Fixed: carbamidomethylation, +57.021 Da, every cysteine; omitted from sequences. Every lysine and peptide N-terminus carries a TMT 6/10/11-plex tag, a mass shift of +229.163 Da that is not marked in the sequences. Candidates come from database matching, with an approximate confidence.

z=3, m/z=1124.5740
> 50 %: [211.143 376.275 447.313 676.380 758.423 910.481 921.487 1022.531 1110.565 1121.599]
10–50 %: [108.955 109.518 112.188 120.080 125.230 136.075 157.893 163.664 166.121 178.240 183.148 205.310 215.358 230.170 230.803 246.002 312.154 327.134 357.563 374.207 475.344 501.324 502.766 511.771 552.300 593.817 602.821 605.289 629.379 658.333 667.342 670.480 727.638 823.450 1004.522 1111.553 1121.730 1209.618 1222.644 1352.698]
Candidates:
* TAVQEYTVTEFQPLYYVAESFNDAK [secure, 99%]
PTMs: only the fixed ones
Chemical formula: C150[13C]8H233N31[15N]2O48
Monoisotopic mass: 3370.7015 Da
Precursor error: -0.4 ppm
Explained intensity: 62%
Bonds covered: 14 of 24
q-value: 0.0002
Species: Felis catus
Observed mass: 3370.700 Da
Order taken from the database: T1-V3, E10-Y16, A18-E19, N22-D23
Fragment matches: 120.080 is F immonium; 136.075 is Y immonium; 183.148 is PL-CO internal; 211.143 is PL internal; 230.170 is tag ion; 327.134 is YY internal; 374.207 is PLY internal; 376.275 is y1+; 447.313 is y2+; 501.324 is b3+; 629.379 is b4+; 676.380 is y4+; 758.423 is b5+; 823.450 is y5+; 910.481 is y6+; 921.487 is b6+; 1004.522 is b7-H2O+; 1022.531 is b7+; 1110.565 is y8+; 1121.599 is b8+; 1209.618 is y9+; 1222.644 is b9+

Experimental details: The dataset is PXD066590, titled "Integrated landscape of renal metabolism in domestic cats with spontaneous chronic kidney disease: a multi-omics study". Organism(s): Felis catus. The sample: material: kidney cortex. Digestion enzyme: trypsin. Recorded on Orbitrap Fusion Lumos.